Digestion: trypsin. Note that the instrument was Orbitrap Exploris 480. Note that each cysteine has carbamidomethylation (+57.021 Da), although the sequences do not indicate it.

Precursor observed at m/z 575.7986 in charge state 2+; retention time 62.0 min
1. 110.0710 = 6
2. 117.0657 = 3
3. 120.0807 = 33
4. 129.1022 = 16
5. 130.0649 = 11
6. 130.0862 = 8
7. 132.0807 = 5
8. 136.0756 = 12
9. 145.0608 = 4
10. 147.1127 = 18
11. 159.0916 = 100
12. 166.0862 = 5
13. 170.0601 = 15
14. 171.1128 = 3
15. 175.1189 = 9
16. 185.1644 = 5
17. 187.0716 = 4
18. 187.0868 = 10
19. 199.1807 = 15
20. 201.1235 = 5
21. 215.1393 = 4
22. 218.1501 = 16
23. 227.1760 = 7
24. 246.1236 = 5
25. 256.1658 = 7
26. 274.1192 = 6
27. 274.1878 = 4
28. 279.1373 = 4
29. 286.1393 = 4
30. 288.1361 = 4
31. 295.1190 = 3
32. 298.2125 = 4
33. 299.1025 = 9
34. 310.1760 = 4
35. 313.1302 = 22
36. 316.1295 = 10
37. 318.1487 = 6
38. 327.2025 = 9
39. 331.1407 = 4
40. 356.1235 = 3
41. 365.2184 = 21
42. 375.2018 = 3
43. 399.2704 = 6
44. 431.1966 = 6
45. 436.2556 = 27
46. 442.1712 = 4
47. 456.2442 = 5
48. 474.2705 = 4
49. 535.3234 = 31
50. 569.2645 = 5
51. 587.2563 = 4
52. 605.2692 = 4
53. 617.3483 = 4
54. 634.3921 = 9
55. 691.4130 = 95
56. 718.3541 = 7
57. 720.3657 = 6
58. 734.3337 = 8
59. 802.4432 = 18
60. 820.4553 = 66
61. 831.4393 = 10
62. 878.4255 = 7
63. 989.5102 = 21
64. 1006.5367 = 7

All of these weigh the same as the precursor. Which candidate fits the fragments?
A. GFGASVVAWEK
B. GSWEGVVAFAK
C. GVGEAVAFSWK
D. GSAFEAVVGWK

Candidate B, GSWEGVVAFAK. Per candidate, the matched b and y ions number 1 for A, 11 for B, 1 for C and 3 for D.

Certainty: near certain, 99%
Peak labels:
117.0657 a2
120.0807 imm(F)
129.1022 y1-H2O
130.0862 y1-NH3
145.0608 b2
147.1127 y1
159.0916 imm(W)
171.1128 VA internal
187.0716 EG internal
201.1235 y2-NH3
218.1501 y2
246.1236 SW-CO internal
256.1658 GVV internal
274.1192 SW internal
286.1393 EGV internal
288.1361 WE-CO internal
313.1302 b3-H2O
316.1295 WE internal
327.2025 GVVA internal
331.1407 b3
365.2184 y3
436.2556 y4
442.1712 b4-H2O
535.3234 y5
634.3921 y6
691.4130 y7
802.4432 y8-H2O
820.4553 y8
989.5102 y9-NH3
1006.5367 y9